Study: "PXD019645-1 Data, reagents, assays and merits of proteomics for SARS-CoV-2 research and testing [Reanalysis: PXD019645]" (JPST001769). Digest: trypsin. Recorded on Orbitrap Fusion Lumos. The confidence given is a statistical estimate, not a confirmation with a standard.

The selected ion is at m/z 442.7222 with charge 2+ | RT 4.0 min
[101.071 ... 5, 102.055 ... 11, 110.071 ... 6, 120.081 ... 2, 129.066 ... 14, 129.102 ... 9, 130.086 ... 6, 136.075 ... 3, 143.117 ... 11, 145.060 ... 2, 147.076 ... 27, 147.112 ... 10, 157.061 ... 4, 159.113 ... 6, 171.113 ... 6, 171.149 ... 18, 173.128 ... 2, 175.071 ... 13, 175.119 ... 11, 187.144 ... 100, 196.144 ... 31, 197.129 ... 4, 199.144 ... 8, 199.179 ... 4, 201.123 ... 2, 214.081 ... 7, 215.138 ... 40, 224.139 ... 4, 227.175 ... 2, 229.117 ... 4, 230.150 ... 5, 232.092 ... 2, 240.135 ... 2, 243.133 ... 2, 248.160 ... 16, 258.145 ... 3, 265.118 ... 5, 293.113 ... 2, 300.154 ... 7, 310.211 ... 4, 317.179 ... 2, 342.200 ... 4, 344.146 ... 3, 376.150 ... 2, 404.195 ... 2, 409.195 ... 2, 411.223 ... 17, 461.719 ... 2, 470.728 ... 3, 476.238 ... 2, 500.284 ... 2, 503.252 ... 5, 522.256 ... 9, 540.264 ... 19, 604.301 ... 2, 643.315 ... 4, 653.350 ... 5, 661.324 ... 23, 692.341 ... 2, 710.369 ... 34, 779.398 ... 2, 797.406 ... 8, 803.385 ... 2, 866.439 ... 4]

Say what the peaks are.
mz,ion
710.369,y6
147.076,a2
540.264,y4
411.223,y3
248.160,y2
175.071,b2
102.055,E immonium
147.112,y1
129.102,y1-H2O
522.256,y4-H2O
797.406,y7
300.154,internal GIE
214.081,b3-H2O
130.086,y1-NH3
653.350,y5
230.150,y2-H2O
157.061,b2-H2O
136.075,Y immonium
258.145,internal SGI
232.092,b3
240.135,internal SGI-H2O
779.398,y7-H2O

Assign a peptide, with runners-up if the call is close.
SSGIEYTK (prob. 0.99)

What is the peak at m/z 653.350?
Ion y5 is the peak at m/z 653.350: the last 5 residues (IEYTK), charge 1+.

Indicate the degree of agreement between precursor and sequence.
Calculated m/z 442.7216 implies an error of +1.3 ppm.